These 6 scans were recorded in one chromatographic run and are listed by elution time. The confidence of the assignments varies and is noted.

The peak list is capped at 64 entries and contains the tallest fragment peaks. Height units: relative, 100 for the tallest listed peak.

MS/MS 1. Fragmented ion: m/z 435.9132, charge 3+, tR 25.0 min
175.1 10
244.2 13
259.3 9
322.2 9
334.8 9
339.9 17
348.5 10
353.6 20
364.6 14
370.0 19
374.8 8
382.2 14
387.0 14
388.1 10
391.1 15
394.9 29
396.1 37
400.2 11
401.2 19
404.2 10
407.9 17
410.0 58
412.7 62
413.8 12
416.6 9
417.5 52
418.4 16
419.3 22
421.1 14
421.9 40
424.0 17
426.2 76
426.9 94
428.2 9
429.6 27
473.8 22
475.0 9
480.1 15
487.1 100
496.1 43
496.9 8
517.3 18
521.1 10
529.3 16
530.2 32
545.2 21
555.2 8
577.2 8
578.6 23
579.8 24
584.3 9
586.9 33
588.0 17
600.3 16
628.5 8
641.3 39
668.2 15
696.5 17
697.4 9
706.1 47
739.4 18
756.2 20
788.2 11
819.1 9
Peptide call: FGKPIYLPNEK
Assignment confidence: 50%
Next best: HLHEPNFALVK isolated at M+1, probability 15%
Annotated peaks (first sequence): 600.3 (y5), 382.2 (y6++), 579.8 (y10++), 487.1 (y4 or y8++)

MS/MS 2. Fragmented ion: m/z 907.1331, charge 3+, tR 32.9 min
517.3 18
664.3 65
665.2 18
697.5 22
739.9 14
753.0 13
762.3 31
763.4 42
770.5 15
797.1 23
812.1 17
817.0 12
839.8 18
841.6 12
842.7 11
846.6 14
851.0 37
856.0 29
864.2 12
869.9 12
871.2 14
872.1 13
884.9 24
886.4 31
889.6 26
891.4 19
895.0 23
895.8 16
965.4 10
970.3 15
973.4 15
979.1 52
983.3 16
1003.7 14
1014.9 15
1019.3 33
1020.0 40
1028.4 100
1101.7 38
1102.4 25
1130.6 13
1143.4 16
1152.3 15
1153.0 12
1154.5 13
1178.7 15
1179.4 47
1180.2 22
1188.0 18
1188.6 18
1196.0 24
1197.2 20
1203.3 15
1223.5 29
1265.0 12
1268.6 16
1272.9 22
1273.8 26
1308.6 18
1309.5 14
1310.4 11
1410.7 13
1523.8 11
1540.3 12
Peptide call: AIEFGHSKINVNTEC(cam)QQVFTAAVR
Assignment confidence: 99%
Annotated peaks: 517.3 (y5), 664.3 (y6), 763.4 (y7), 891.4 (y8), 1019.3 (y9), 1179.4 (y10), 1308.6 (y11), 1523.8 (y13), 762.3 (y13++), 812.1 (y14++), 1101.7 (y19++), 1268.6 (y22++), 983.3 (b9), 851.0 (b15++), 979.1 (b17++), 1028.4 (b18++), 1153.0 (b20++), 1188.0 (b21++), 1223.5 (b22++), 1272.9 (b23++), 965.4 (b9-H2O), 665.2 (y6 M+1), 1309.5 (y11 M+1)

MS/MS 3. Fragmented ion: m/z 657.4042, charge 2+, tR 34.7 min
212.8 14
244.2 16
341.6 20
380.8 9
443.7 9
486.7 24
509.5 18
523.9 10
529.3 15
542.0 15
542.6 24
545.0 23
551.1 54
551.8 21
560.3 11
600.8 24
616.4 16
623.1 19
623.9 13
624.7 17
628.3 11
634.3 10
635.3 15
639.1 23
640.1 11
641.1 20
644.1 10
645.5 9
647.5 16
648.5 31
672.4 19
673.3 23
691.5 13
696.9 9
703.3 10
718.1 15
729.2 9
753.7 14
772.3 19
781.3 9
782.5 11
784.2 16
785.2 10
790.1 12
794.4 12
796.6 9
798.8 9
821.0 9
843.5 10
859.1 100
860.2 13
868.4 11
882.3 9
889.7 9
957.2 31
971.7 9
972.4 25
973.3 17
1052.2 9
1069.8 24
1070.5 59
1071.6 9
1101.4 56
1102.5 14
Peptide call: LVELSVKGMLPK
Assignment confidence: 99%
Annotated peaks: 244.2 (y2), 545.0 (y5), 673.3 (y6), 772.3 (y7), 859.1 (y8), 972.4 (y9), 486.7 (y9++), 1101.4 (y10), 551.1 (y10++), 600.8 (y11++), 542.0 (b5), 641.1 (b6), 957.2 (b9), 1070.5 (b10), 648.5 (precursor-H2O++), 860.2 (y8 M+1), 973.3 (y9 M+1), 1071.6 (b10 M+1), 1102.5 (y10 M+1)

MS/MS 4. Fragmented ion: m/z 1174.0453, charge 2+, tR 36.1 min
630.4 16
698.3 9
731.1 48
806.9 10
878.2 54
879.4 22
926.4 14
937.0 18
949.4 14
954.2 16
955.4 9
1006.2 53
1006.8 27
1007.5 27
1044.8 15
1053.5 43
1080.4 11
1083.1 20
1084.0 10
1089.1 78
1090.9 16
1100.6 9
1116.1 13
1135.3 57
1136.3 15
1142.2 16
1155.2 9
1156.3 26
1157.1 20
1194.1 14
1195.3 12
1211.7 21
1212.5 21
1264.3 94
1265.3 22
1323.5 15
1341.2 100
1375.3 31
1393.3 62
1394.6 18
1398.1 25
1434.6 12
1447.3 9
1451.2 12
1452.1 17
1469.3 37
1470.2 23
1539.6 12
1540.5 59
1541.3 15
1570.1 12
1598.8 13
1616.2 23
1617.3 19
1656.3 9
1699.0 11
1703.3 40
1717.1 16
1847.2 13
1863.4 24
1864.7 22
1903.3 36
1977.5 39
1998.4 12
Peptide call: VAAQNC(cam)YFEEEGAFTGEISPK
Assignment confidence: 99%
Annotated peaks: 731.1 (y7), 878.2 (y8), 949.4 (y9), 1006.2 (y10), 1135.3 (y11), 1264.3 (y12), 1393.3 (y13), 1540.5 (y14), 1703.3 (y15), 1863.4 (y16), 1977.5 (y17), 1053.5 (y18++), 1089.1 (y19++), 806.9 (b7), 954.2 (b8), 1083.1 (b9), 1341.2 (b11), 1398.1 (b12), 1469.3 (b13), 1903.3 (b17), 937.0 (b8-NH3), 1194.1 (b10-H2O), 1451.2 (b13-H2O), 1452.1 (b13-NH3), 1998.4 (b18-H2O), 879.4 (y8 M+1), 955.4 (b8 M+1), 1084.0 (b9 M+1), 1136.3 (y11 M+1), 1195.3 (b10-H2O M+1), 1265.3 (y12 M+1), 1470.2 (b13 M+1), 1541.3 (y14 M+1)

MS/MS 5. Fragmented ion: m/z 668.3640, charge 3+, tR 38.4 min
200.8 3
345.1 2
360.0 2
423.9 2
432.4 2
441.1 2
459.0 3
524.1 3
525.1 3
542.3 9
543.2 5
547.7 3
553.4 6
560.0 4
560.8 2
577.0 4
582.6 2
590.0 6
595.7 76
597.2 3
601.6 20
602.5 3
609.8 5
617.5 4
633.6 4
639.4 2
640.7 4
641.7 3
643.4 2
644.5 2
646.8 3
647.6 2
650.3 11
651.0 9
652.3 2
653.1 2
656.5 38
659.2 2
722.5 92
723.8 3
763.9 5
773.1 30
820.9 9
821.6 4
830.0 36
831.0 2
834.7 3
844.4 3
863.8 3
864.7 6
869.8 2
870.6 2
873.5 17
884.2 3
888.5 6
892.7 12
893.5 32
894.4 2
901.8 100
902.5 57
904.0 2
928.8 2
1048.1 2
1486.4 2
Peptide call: SLGSNTPINM(ox)VRATIDGLK
Assignment confidence: 99%
Annotated peaks: 617.5 (y11++), 722.5 (y13++), 773.1 (y14++), 830.0 (y15++), 901.8 (y17++), 601.6 (y17+++), 459.0 (b5), 763.9 (y14-H2O++), 820.9 (y15-H2O++), 542.3 (b6-H2O), 873.5 (y8 or y16++)

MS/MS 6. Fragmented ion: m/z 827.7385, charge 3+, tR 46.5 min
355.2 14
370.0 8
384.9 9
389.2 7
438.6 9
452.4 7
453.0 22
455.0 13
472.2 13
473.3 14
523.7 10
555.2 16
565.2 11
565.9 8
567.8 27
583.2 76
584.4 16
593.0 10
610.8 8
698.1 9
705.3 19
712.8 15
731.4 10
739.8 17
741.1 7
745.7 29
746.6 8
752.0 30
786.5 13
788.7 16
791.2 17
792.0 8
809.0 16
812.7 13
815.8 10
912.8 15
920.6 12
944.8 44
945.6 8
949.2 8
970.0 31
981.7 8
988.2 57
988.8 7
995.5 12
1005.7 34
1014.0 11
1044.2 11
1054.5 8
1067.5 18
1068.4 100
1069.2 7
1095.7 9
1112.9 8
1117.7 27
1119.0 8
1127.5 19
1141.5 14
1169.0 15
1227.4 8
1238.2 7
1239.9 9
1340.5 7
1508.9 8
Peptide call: DMVC(cam)SPGGTTIEAVAELEKNGFR
Assignment confidence: 90%
Annotated peaks: 455.0 (y12+++), 944.8 (y18++), 988.8 (y19++), 1068.4 (y20++), 712.8 (y20+++), 565.2 (a5), 745.7 (b15++ or y21+++)

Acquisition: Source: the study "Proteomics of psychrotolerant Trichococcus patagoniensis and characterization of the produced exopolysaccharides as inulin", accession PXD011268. The sample was prepared from Trichococcus patagoniensis. Recorded for this sample: strain: DSM 18806T; material: cells; treatment: growth at 0 °C; extract: French press lysate, in-gel tryptic digest; fraction: gel slice d. The digest was prepared with trypsin. How were the spectra acquired? On LTQ Orbitrap, using CID. MS2 resolution: low (0.5 m/z tolerance).